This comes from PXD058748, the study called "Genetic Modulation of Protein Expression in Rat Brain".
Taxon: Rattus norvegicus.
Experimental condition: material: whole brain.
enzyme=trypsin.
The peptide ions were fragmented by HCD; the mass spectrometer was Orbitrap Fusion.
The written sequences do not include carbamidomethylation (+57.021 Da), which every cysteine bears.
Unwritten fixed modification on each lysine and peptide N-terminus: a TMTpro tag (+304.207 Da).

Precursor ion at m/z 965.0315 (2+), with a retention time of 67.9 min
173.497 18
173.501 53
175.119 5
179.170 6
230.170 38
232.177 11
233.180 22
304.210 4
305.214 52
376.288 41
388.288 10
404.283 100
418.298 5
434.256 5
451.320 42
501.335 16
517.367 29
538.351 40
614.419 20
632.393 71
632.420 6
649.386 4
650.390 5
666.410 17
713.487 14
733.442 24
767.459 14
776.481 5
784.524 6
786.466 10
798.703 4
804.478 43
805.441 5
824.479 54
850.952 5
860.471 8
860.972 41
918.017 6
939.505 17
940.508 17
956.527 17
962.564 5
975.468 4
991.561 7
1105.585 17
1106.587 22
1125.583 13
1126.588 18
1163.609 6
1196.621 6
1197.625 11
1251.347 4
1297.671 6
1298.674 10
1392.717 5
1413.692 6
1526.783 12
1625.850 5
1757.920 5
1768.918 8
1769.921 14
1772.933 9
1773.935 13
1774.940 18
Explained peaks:
| m/z | ion |
|---|---|
| 451.32 | y1 +K |
| 538.35 | y2 +S |
| 666.41 | y3 +Q |
| 767.46 | y4 +T |
| 824.48 | y5 +G |
| 939.51 | y6 +D |
| 1125.58 | y7 +W |
| 1196.62 | y8 +A |
| 1297.67 | y9 +T |
| 404.28 | b1 +V |
| 517.37 | b2 +L |
| 632.39 | b3 +D |
| 733.44 | b4 +T |
| 804.48 | b5 +A |
| 1105.59 | b7 +WD |
| 649.39 | y3-NH3 |
| 786.47 | b5-H2O |
| 376.29 | a1 |
| 776.48 | a5 |
| 956.53 | precursor-NH3^2+ |
| 305.21 | whole tag |
| 940.51 | y6 M+1 |
| 1106.59 | b7 M+1 |
| 1126.59 | y7 M+1 |
Interpretation: VLDTAWDGTQSK - near certain
Modified residues: only the fixed ones; Error: -0.8 ppm; Explained intensity: 60%; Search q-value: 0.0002